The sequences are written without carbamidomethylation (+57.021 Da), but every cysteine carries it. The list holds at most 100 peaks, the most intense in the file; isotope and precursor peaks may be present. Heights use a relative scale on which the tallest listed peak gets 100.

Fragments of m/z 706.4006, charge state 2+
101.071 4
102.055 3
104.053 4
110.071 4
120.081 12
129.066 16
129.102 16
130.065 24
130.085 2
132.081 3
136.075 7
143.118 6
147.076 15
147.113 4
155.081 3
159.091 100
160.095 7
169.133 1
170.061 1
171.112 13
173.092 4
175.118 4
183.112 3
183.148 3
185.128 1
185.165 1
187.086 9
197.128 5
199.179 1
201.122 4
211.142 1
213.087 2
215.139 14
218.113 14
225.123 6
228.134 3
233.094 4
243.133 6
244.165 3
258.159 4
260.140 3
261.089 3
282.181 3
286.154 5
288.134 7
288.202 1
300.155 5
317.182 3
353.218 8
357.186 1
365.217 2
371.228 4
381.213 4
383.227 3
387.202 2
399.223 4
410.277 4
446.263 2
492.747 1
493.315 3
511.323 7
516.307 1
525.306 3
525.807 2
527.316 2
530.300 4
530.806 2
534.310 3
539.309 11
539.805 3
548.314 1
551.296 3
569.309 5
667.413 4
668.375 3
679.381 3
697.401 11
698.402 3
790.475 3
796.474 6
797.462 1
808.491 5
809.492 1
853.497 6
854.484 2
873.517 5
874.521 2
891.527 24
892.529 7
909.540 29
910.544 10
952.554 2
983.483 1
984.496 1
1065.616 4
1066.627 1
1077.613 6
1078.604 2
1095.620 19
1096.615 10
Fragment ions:
147.076,y2 +GA
218.113,y3 +A
317.182,y4 +V
243.133,b2 +EL
300.155,b3 +G
399.223,b4 +V
527.316,b5 +K
808.491,b8 +PLA
909.540,b9 +T
1095.620,b10 +W
548.314,b10++
129.066,y2-H2O
225.123,b2-H2O
381.213,b4-H2O
790.475,b8-H2O
891.527,b9-H2O
446.263,b9-H2O++
1077.613,b10-H2O
539.309,b10-H2O++
102.055,a1
215.139,a2
371.228,a4
697.401,precursor-H2O++
143.118,int LG-CO
155.081,int AT-H2O
171.112,int LG
173.092,int AT
183.148,int PL-CO
185.128,int LA
211.142,int PL
228.134,int VAG
258.159,int WV-CO
260.140,int TW-CO
282.181,int PLA
286.154,int WV
288.134,int TW
383.227,int PLAT
387.202,int TWV
410.277,int KPLA
569.309,int PLATW
668.375,int PLATWV
159.091,imm(W)
160.095,imm(W) 13C
809.492,b8 13C
892.529,b9-H2O 13C
910.544,b9 13C
1096.615,b10 13C
Ranked matches:
  ELGVKPLATWVAGA 99%
Bonds covered: 9 of 13
Order not fixed by the main ion series: E1-L2, P6-A8, G13-A14

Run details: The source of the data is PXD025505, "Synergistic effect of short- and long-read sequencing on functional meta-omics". Conditions of this sample: organism: human gut metagenome; material: feces; clinical group: healthy; extract: protein fraction from sequential DNA/RNA/protein extraction, in-gel tryptic digest. Proteins were digested with trypsin. The peptides were measured on Q Exactive HF.